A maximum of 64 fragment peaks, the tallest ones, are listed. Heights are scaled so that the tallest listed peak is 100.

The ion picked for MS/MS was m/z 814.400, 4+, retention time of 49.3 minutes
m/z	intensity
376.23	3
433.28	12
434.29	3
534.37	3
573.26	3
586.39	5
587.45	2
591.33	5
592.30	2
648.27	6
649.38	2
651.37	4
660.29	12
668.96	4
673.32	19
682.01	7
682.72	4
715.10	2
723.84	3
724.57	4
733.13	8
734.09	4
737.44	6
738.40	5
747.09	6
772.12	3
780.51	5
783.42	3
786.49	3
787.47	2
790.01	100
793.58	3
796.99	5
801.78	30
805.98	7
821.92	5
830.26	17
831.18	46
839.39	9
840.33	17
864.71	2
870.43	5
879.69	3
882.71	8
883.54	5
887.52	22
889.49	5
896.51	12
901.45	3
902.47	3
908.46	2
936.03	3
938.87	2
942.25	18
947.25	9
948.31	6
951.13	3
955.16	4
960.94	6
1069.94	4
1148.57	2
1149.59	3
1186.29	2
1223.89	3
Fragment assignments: 376.23 = y1 +K[TMT6plex], 433.28 = y2 +G, 534.37 = y3 +T, 591.33 = y4 +G, 648.27 = y5 +G, 839.39 = y14++, 586.39 = b3 +[TMT6plex]-IGW, 673.32 = b4 +S, 786.49 = b5 +L, 901.45 = b6 +D, 1148.57 = b8 +SC[Carbamidomethyl], 947.25 = b15++, 801.78 = y13-H2O++, 434.29 = y2 M+1, 587.45 = b3 M+1, 592.30 = y4 M+1, 649.38 = y5 M+1
Candidate: [TMT6plex]-IGWSLDSC[Carbamidomethyl]STQLGEEPFSYGYGGTGK[TMT6plex]
Reliability: 99%
Lower-ranked matches: -
Mods: a TMT 6/10/11-plex tag on the N-terminus, carbamidomethylation on C8 and a TMT 6/10/11-plex tag on K26
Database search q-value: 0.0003
Source protein: Heterogeneous nuclear ribonucleoprotein U-like protein 1 (HNRNPUL1, Q9BUJ2)

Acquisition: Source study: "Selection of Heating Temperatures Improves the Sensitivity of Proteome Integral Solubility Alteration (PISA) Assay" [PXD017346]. Species of origin: Homo sapiens. Proteins were digested with trypsin. Fragment spectra were generated by CID and measured on Orbitrap Fusion. Fragment tolerance: 0.5 m/z.